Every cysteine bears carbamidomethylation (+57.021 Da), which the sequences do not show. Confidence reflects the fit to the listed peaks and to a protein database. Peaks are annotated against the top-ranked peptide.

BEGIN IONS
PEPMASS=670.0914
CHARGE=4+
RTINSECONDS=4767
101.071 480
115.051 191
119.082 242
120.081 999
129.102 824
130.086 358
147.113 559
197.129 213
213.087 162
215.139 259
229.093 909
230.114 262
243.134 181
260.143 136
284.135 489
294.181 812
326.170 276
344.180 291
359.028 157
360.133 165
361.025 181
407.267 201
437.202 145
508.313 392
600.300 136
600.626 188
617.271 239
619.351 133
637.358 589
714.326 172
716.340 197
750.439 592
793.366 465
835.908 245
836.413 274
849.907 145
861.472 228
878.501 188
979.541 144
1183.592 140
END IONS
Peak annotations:
147.113,y1 +K
294.181,y2 +F
407.267,y3 +L
508.313,y4 +T
637.358,y5 +E
750.439,y6 +I
878.501,y7 +Q
979.541,y8 +T
115.051,b2 +GG
229.093,b3 +N
360.133,b4 +M
617.271,b6 +KE
716.340,b7 +V
714.326,b12^2+
793.366,b14^2+ +TG
849.907,b15^2+ +L
600.626,b16^3+ +T
129.102,y1-H2O
130.086,y1-NH3
619.351,y5-H2O
861.472,y7-NH3
1183.592,b21-H2O^2+
197.129,internal LT-H2O
215.139,internal LT
230.114,internal TQ
243.134,internal IE
260.143,internal MK
326.170,internal IET-H2O
344.180,internal IET
101.071,Q immonium
120.081,F immonium
Candidate: GGNMKEVFTRFCTGLTQIETLFK (confidence 99%)
Modified residues: only the fixed ones
Molecular formula: C119H189N31O35S2
Monoisotopic mass: 2676.3404 Da
Bond coverage: 15 of 22
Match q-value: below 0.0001
Protein match: Creatine kinase B-type (Ckb, Q04447)
Organism: Mus musculus
Measured neutral mass: 2676.336 Da
Residues whose order the peaks leave open: K5-E6, F8-C12, T13-G14

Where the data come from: The sample comes from Mus musculus. Recorded for this sample: strain: C57BL/6J; material: hippocampus; time: 7 days after status epilepticus induction. Proteins were subjected to digestion with trypsin. MS/MS acquired on Q Exactive.